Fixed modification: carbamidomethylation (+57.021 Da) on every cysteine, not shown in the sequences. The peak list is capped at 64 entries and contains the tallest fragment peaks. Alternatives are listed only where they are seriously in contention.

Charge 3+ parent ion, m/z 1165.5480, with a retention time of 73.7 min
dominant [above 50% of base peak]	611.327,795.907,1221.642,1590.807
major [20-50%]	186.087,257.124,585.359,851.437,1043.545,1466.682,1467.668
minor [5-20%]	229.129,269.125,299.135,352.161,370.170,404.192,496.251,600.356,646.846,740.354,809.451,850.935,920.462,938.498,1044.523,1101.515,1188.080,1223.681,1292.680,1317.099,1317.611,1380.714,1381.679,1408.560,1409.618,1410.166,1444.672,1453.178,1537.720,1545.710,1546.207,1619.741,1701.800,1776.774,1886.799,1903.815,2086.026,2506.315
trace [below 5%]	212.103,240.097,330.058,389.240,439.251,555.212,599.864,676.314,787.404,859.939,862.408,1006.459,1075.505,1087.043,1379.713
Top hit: NAAFGQSGGAGSDSN[Deamidated]SPGNVQPNSAPSVESHPVLEK [very likely]
PTMs: deamidation on N15
Molecular formula: C145H224N44O57
Bonds covered: 17 of 35
Protein match: YTH domain-containing family protein 1 (YTHDF1, Q9BYJ9)
Taxon: Homo sapiens
Measured neutral mass: 3493.622 Da
Order taken from the database: N1-A2, G5-S7, G8-A10, G11-D13, S14-N15, P17-V20, P22-N23, P26-V28, S30-H31, P32-V33, L34-K36
Assigned peaks: 186.09 -> b2, 212.10 -> internal-PN, 229.13 -> a3, 240.10 -> b3-NH3, 257.12 -> b3, 269.13 -> internal-PGN, 299.14 -> internal-PNS, 370.17 -> internal-PNSA, 389.24 -> y3, 404.19 -> b4, 439.25 -> internal-PVLE, 496.25 -> internal-PGNVQ, 585.36 -> y5, 611.33 -> y11 2+, 646.85 -> y12 2+, 787.40 -> y15-NH3 2+, 795.91 -> y15 2+, 809.45 -> y7, 850.94 -> y16-H2O 2+, 851.44 -> y16-H2O 2+ isotope, 859.94 -> y16 2+, 938.50 -> y8, 1087.04 -> y21 2+, 1188.08 -> y23 2+, 1221.64 -> y11, 1292.68 -> y12, 1317.61 -> y26 2+, 1379.71 -> y13, 1380.71 -> y13 isotope, 1410.17 -> y29 2+, 1444.67 -> y30-H2O 2+, 1546.21 -> y32 2+, 1590.81 -> y15, 1619.74 -> y33 2+, 1886.80 -> b21-H2O, 2086.03 -> y20

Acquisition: Source organism: Homo sapiens. Conditions of this sample: material: cell lysate tryptic digest; method: 1D RP UHPLC-MS/MS, 240 min gradient. The digest was prepared with trypsin. Dissociation method: HCD.